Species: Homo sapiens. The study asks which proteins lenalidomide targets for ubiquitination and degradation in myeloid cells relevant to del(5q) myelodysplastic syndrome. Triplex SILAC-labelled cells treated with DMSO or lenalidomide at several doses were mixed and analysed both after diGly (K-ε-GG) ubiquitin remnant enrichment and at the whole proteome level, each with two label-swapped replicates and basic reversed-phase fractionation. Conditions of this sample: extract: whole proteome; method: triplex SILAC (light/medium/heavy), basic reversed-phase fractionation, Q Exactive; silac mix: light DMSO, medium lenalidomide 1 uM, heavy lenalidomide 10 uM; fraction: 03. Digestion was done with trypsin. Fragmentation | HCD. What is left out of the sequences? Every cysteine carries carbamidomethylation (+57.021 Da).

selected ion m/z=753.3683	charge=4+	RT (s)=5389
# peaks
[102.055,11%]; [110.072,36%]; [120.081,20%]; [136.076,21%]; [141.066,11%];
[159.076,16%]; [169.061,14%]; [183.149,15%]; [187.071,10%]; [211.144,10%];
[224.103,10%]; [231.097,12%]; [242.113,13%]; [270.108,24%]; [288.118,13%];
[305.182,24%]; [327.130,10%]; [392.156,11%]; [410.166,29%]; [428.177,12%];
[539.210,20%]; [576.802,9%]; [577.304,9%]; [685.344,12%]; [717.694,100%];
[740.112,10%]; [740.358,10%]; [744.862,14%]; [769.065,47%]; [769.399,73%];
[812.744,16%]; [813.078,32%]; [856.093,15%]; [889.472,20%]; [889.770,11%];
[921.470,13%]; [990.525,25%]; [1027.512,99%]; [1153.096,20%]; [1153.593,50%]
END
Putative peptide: EGTGTEMPMIGDRVFVHYTGWLLDGTK (prob. 0.90)
Mods: none; Elemental formula: C134H204N34O41S2; Calculated monoisotopic mass: 3009.4365 Da; Mass error: +2.5 ppm; Bond coverage: 8 of 26; From protein: Peptidyl-prolyl cis-trans isomerase FKBP4 (FKBP4, Q02790); Protein's organism: Homo sapiens; Precursor neutral mass: 3009.444 Da
Marked peaks:
m/z 102.06: a(1)+
m/z 110.07: immonium H
m/z 120.08: immonium F
m/z 136.08: immonium Y
m/z 159.08: a(2)+
m/z 169.06: b(2)-H2O+
m/z 187.07: b(2)+
m/z 231.10: int(TE)
m/z 270.11: b(3)-H2O+
m/z 288.12: b(3)+
m/z 305.18: y(3)+
m/z 327.13: b(4)-H2O+
m/z 428.18: b(5)-H2O+
m/z 769.07: y(20)+++
m/z 769.40: y(20)+++ isotope
m/z 812.74: y(21)+++
m/z 813.08: y(21)+++ isotope
m/z 889.47: y(8)+
m/z 990.53: y(9)+
m/z 1153.10: y(20)++
m/z 1153.59: y(10)+